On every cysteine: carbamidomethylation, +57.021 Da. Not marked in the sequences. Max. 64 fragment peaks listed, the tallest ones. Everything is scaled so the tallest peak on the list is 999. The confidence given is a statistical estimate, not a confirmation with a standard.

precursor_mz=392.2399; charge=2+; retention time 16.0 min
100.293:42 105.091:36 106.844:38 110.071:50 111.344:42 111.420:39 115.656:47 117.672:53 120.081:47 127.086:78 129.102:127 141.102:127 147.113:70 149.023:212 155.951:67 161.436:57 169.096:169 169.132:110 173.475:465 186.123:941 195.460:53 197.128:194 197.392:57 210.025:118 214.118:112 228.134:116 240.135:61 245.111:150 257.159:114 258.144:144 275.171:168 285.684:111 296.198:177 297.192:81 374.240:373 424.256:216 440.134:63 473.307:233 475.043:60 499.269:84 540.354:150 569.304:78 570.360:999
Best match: NVPVVQK
P(correct): 0.98
Mods: none
Elemental formula: C35H62N10O10
Calculated mass: 782.4650 Da
Share of listed intensity explained: 62%
Bond coverage: 5 of 6
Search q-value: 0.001
Protein match: Ubiquitin-protein ligase E3 RBBP6 family protein (mpe1, B6K0V3)
Residues: 109-115
Organism: Schizosaccharomyces japonicus
Residues the ladder does not order: N1-V2
Peak assignments: [(570.36, "y5"), (186.12, "a2"), (374.24, "y3"), (473.31, "y4"), (424.26, "int. PVVQ"), (197.13, "int. VP"), (296.20, "int. VPV"), (275.17, "y2"), (258.14, "y2-NH3"), (129.10, "y1-H2O"), (228.13, "int. VQ"), (257.16, "y2-H2O"), (214.12, "b2"), (285.68, "y5++"), (169.13, "int. VP-CO"), (147.11, "y1")]

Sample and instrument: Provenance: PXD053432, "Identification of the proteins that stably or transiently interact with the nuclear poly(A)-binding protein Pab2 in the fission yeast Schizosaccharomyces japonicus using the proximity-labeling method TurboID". This sample is of Schizosaccharomyces japonicus origin. Recorded for this sample: material: vegetative cells; genotype: Pab2-TurboID fusion; treatment: bait: Pab2-TurboID proximity labeling; extract: streptavidin enrichment of biotinylated proteins. Proteolysis: trypsin. Instrument = Orbitrap Fusion; fragmentation = HCD.